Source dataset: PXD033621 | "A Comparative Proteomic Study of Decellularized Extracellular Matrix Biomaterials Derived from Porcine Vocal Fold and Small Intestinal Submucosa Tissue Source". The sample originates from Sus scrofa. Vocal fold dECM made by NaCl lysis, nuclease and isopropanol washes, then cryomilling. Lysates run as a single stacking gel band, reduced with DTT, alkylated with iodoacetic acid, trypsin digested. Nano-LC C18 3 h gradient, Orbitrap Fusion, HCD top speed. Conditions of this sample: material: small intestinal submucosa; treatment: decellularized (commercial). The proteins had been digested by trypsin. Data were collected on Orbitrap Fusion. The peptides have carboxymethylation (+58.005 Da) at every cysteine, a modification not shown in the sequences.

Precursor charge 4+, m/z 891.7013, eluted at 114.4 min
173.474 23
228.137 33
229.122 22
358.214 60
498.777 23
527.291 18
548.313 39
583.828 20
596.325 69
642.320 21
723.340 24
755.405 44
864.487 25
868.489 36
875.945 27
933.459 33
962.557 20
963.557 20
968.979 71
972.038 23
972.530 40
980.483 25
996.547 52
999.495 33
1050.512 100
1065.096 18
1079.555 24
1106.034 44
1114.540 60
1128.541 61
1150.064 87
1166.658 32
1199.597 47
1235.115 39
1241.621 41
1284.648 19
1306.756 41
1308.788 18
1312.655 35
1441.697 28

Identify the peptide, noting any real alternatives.
1. LDIGQDLIQVAVAQYADTVRPEFYFN(deam)THPNK (confidence 0.90)

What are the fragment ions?
358.214 (y3), 596.325 (y5), 875.945 (y14++), 933.459 (y15++), 968.979 (y16++), 1050.512 (y17++), 1114.540 (y18++), 1150.064 (y19++), 1199.597 (y20++), 1235.115 (y21++), 1284.648 (y22++), 229.122 (b2), 527.291 (b5), 642.320 (b6), 755.405 (b7), 868.489 (b8), 996.547 (b9), 1166.658 (b11), 1106.034 (y18-NH3++), 228.137 (internal-QV)

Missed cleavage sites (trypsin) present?
Zero.

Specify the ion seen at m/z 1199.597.
m/z: 1199.597 | Ion: y20++ | Description: the last 20 residues (VAQYADTVRPEFYFNTHPNK), charge 2+